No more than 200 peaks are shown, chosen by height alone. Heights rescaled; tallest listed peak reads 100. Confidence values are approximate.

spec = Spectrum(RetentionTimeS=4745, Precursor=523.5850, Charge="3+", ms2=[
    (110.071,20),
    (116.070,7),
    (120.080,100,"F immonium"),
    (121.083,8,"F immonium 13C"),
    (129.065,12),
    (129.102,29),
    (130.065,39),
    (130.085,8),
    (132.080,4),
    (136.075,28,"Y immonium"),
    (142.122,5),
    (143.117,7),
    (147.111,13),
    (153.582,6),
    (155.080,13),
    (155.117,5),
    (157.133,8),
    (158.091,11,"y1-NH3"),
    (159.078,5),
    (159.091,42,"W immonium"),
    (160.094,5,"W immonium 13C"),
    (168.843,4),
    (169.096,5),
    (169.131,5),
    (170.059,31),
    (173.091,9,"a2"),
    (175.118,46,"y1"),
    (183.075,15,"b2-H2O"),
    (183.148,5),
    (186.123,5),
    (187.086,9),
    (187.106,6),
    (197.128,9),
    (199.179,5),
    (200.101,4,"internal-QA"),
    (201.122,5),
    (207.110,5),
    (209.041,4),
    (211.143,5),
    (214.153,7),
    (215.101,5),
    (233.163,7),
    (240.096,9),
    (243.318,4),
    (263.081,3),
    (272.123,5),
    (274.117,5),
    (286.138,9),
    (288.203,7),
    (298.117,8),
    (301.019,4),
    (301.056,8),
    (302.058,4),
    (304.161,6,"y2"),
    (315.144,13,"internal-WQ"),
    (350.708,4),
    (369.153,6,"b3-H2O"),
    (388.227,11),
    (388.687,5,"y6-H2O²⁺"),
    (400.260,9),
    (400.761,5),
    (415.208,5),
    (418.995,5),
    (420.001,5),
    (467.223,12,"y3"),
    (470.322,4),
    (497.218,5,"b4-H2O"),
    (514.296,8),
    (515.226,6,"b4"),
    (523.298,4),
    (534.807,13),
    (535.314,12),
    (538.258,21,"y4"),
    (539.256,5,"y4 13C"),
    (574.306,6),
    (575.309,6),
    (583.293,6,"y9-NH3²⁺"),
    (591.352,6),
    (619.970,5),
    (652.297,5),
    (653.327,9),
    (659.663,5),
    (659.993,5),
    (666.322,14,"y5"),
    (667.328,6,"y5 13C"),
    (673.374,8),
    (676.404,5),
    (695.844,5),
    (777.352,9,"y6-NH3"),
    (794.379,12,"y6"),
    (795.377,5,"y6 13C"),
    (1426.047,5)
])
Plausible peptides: {"EAWQLFQQAYER": "99%"}
Modifications: none
Formula: C72H101N19O21
Calculated monoisotopic mass: 1567.7419 Da
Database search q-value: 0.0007
Source protein: Tetratricopeptide repeat protein (NITMOv2_0946, A0A0K2G8W4)
Location: 19-30
Protein's organism: Nitrospira moscoviensis
Neutral mass: 1567.733 Da

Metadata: Organism: Nitrospira moscoviensis. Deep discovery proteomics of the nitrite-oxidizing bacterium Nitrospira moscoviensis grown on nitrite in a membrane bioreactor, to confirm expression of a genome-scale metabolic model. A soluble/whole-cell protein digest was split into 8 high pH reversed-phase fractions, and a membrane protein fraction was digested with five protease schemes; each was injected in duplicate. Recorded for this sample: run type: fraction series; strain: M-1; genome: NZ_CP011801.1; material: cells; medium: NOB mineral salts medium with nitrite; setting: membrane bioreactor, steady state; extract: soluble protein fraction, high pH reversed-phase fractionated; fraction: high pH fraction 6. Digestion enzyme: trypsin. The instrument used was Q Exactive.